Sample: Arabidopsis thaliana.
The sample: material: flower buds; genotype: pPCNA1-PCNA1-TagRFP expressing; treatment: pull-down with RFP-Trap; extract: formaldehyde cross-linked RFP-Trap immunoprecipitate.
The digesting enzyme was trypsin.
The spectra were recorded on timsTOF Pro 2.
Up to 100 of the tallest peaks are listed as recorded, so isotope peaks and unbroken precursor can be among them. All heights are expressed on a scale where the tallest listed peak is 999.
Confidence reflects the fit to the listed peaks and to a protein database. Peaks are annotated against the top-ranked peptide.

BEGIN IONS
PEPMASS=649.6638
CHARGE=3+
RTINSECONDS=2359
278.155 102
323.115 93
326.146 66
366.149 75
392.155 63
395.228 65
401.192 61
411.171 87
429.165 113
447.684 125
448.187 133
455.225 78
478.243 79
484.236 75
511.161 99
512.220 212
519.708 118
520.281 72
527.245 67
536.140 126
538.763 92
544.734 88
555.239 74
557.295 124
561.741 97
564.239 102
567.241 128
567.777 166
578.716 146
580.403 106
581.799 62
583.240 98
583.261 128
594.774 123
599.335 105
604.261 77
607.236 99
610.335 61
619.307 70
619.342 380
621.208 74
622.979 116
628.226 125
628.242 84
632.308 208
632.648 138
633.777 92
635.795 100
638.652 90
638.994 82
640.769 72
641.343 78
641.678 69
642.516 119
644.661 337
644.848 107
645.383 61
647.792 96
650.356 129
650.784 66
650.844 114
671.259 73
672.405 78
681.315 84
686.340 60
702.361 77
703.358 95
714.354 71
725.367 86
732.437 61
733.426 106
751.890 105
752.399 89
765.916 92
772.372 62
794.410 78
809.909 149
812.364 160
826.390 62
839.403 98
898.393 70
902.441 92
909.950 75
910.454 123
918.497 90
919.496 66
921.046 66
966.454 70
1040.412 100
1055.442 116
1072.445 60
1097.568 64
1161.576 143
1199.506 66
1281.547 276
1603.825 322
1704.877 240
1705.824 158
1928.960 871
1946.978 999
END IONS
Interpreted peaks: 278.155: y2 +MK, 520.281: y4 +IE, 619.342: y5 +V, 732.437: y6 +I, 918.497: y8 +DA, 644.848: y11^2 +KP(ox)E, 702.361: y12^2 +D, 751.890: y13^2 +V, 1603.825: y14 +T, 1704.877: y15 +T, 909.950: y16^2 +N, 714.354: b13^2, 326.146: b3-H2O, 527.245: b5-NH3, 564.239: b10-NH3^2, 1946.978: p, 910.454: y16^2 isotope, 919.496: y8 isotope
Sequence: QNTTVDKP(ox)EDAIVIEMK
P(correct): 70%
Competing matches: none close
Neutral mass: 1945.970 Da